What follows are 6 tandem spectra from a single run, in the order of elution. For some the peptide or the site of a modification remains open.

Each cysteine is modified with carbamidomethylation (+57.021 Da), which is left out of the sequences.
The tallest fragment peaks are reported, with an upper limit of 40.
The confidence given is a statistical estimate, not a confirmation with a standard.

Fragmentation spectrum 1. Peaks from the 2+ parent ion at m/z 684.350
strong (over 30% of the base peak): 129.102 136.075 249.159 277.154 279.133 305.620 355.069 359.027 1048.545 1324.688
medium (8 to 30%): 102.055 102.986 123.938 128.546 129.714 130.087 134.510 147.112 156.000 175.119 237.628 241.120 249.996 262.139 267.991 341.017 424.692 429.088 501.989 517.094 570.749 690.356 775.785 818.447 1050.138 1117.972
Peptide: LYTEK(ac)WNKDK as its M+1 isotope, 0.50; alternatively (ac)-LYTEKWNKDK as its M+1 isotope, 0.10; alternatively another sequence or form, 0.40
The peaks do not settle the modification site.
Peak annotations (first sequence): 102.06 = Imm-E; 129.10 = y1-18; 130.09 = y1-17; 136.08 = Imm-Y; 147.11 = y1; 249.16 = a2; 262.14 = y2; 277.15 = b2; 690.36 = y5

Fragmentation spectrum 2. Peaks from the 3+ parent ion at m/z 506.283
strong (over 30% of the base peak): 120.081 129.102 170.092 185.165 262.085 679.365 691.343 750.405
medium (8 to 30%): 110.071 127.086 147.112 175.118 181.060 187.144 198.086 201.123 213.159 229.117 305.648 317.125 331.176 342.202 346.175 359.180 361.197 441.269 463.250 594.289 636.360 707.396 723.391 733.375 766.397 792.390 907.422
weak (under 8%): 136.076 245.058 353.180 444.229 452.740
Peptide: LVEVIK(ac)TPMTSQK as its M+1 isotope, 0.99
Intensity explained: 38%
Peak annotations: 129.10 = y1-18; 147.11 = y1; 185.17 = a2; 213.16 = b2; 342.20 = b3; 346.18 = y6^2+; 441.27 = b4; 463.25 = y4; 594.29 = y5; 691.34 = y6; 792.39 = y7

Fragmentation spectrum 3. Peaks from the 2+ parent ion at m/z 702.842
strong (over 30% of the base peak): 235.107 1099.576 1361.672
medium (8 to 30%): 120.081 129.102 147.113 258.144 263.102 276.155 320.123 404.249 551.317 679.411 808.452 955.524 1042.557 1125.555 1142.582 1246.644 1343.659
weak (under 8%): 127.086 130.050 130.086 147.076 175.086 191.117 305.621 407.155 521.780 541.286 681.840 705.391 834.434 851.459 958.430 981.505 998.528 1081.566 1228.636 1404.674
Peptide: DFGSFEK(carb)FKEK, 0.50; alternatively another sequence or form, 0.50
Peak annotations: 120.08 = Imm-F; 129.10 = y1-18; 130.09 = y1-17; 147.11 = y1; 235.11 = a2; 258.14 = y2-18; 263.10 = b2; 276.16 = y2; 320.12 = b3; 404.25 = y3; 407.16 = b4; 551.32 = y4; 705.39 = y5-17; 834.43 = y6-17; 851.46 = y6; 981.51 = y7-17; 998.53 = y7; 1125.56 = y9-17; 1142.58 = y9; 1404.67 = p

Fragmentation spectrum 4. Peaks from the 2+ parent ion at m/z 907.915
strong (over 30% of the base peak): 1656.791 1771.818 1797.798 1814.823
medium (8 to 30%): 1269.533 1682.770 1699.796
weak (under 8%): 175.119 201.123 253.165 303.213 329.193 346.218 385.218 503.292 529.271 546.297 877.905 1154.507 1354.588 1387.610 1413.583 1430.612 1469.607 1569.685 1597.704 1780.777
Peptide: DIRPYCYWDAEK(carb)R, 0.85; alternatively another sequence or form, 0.15
Intensity explained: 39%
Peak annotations: 175.12 = y1; 201.12 = a2; 329.19 = y2-17; 346.22 = y2; 385.22 = b3; 529.27 = y4-17; 546.30 = y4; 1154.51 = b8; 1269.53 = b9; 1413.58 = y10-17; 1430.61 = y10; 1469.61 = b11; 1569.69 = y11-17; 1682.77 = y12-17; 1699.80 = y12; 1814.82 = p

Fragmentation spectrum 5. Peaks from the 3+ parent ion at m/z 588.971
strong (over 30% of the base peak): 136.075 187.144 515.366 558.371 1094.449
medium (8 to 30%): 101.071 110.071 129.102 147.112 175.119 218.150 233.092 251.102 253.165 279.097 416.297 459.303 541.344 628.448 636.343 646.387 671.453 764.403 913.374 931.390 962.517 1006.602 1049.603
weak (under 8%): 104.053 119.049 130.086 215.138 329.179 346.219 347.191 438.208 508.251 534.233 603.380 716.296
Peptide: YDGGSHVTNYIVLK(carb)R, 0.90
Intensity explained: 56%
Peak annotations: 110.07 = Imm-H; 136.08 = Imm-Y; 175.12 = y1; 251.10 = a2; 279.10 = b2; 346.22 = y2; 459.30 = y3; 541.34 = y4-17; 558.37 = y4; 671.45 = y5; 716.30 = b7; 913.37 = b9-18; 931.39 = b9; 1049.60 = y8; 1094.45 = b10

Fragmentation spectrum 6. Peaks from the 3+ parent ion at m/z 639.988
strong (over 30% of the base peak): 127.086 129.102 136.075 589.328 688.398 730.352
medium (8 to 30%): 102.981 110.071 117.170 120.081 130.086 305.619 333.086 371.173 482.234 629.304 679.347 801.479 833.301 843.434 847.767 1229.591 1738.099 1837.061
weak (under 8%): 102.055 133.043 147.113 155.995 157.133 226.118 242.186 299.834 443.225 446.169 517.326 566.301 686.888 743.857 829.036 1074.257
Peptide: CGDLEEELK(ac)IVTNNLK as its M+1 isotope, 0.90
Intensity explained: 40%
Peak annotations: 102.06 = Imm-E; 129.10 = y1-18; 130.09 = y1-17; 133.04 = a1; 147.11 = y1; 242.19 = y2-18; 333.09 = b3; 443.23 = internal-TNNL; 446.17 = b4; 589.33 = y5; 688.40 = y6; 801.48 = y7; 833.30 = b7

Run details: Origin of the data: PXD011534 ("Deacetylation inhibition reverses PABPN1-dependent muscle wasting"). Sample source (organism): Mus musculus. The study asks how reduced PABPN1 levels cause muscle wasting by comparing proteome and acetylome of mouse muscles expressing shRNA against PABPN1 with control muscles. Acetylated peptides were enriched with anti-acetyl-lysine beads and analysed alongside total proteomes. Recorded for this sample: genotype: PABPN1 knockdown (shRNA); extract: acetyl-lysine peptide enrichment. Protease for the digest: trypsin. Instrument = Q Exactive.